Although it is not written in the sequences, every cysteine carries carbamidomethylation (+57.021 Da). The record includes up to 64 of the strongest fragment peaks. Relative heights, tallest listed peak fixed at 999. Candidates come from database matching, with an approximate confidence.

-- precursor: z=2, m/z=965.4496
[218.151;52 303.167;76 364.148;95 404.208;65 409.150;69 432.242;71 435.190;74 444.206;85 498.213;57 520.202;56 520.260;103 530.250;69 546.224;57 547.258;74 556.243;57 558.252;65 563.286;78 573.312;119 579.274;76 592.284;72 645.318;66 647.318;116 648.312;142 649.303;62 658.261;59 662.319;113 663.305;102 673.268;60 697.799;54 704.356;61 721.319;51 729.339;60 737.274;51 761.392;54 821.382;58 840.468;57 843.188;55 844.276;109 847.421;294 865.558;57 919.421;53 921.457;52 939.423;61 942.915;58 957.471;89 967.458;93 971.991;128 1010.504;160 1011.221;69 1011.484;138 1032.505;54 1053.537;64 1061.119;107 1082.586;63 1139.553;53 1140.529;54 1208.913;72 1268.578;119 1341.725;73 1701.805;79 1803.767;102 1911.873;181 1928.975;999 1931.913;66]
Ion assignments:
y2+ 218.151
y5+ 648.312
y6+ 761.392
y8+ 1011.484
y9+ 1139.553
y10+ 1268.578
b4+ 444.206
b6+ 662.319
b8+ 919.421
Top hit: NLTDFAEQYSIQ(+0.98)DWAK (55%); or NLTDFAEQ(+0.98)YSIQDWAK (15%)
The fragments leave the site open.
Neutral mass: 1928.885 Da

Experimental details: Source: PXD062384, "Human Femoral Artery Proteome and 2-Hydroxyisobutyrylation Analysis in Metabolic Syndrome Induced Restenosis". Sample: Homo sapiens. The protease used was trypsin. Data were collected on timsTOF Pro. Fragments with a clear isotope pattern were recalculated as singly charged ions.